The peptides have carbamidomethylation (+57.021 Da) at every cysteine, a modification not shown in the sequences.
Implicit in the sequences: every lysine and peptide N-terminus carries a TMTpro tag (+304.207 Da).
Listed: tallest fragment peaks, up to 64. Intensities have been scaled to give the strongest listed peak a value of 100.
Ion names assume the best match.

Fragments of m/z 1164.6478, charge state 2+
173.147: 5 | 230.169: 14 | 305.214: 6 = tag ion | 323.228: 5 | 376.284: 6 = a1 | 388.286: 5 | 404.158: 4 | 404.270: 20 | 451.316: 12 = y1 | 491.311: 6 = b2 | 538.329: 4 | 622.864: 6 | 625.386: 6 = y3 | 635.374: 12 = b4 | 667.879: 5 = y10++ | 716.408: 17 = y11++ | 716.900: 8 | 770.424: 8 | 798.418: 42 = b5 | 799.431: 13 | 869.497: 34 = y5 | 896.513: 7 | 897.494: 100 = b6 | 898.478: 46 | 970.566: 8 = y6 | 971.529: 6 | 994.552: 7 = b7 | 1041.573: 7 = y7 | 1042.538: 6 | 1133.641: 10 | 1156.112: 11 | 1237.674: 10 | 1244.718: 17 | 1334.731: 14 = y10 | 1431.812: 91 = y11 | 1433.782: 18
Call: VSSGYVPPPVATPFSSK
Probability correct: 99%
Alternatives: none in contention
Chemical formula: C96[13C]14H172N20[15N]4O30 | Calculated mass: 2327.3022 Da | Precursor error: -9.1 ppm | Backbone bonds with an ion: 10 of 16 | Protein: Zyxin (ZYX, Q15942) | Protein positions: 168-184 | Protein's organism: Homo sapiens | Stretches of unproven order: V1-S2, S3-G4, P8-V10, P13-F14

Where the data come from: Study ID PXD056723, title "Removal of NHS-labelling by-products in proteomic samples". The study's record names Homo sapiens and Bos taurus. The study develops a post-labelling treatment to reverse over-labelling of serine, threonine and tyrosine residues by NHS-ester isobaric (TMT) reagents, aiming to improve identification and quantitation. A BSA/casein digest was treated with methanol, ammonium hydroxide, hydroxylamine or methylamine, and TMTpro-labelled Expi293 human cell peptides were quenched with Tris, hydroxylamine or methylamine, then pooled and phospho-enriched to test compatibility with phosphopeptides. Sample details: strain: Expi293; material: cell line tryptic peptides; treatment: Tris quench. Protein digestion was performed with trypsin. Run on Orbitrap Ascend, fragmented with HCD.